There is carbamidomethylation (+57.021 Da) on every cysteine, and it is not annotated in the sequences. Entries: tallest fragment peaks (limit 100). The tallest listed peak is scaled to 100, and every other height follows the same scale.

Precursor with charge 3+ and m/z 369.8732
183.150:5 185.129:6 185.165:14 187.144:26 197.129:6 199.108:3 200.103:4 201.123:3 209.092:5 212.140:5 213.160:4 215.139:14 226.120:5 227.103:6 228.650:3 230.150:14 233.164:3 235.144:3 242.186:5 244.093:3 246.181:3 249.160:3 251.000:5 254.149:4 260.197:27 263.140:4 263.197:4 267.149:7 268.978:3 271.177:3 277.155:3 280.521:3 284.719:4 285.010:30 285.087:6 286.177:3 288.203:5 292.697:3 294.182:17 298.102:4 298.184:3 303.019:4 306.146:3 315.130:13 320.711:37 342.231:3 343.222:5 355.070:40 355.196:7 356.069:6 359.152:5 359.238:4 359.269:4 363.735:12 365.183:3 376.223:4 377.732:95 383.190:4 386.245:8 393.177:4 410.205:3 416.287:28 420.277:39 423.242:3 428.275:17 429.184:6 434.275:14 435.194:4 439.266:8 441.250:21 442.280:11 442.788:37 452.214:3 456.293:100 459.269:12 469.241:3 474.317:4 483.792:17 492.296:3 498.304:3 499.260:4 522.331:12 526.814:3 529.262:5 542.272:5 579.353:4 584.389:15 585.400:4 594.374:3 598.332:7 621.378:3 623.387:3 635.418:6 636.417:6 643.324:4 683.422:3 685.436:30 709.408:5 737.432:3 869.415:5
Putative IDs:
1. TIAQDYGVLK - probable
Molecular formula: C50H82N12O16
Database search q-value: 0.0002
Protein: Peroxiredoxin-1 (PRDX1, Q06830)
Location: 111-120
Species: Homo sapiens
Observed mass: 1106.598 Da
Stretches of unproven order: T1-I2, Q4-D5, L9-K10
What each peak is:
260.20	y2
359.27	y3
416.29	y4
579.35	y5
215.14	b2
286.18	b3
529.26	b5
242.19	y2-H2O
197.13	b2-H2O
187.14	a2

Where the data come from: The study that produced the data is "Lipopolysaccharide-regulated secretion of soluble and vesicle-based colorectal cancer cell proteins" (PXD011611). The sample analysed here came from Homo sapiens. The sample: health: colorectal cancer. The enzyme used for digestion was trypsin. Instrument: Q Exactive, HCD.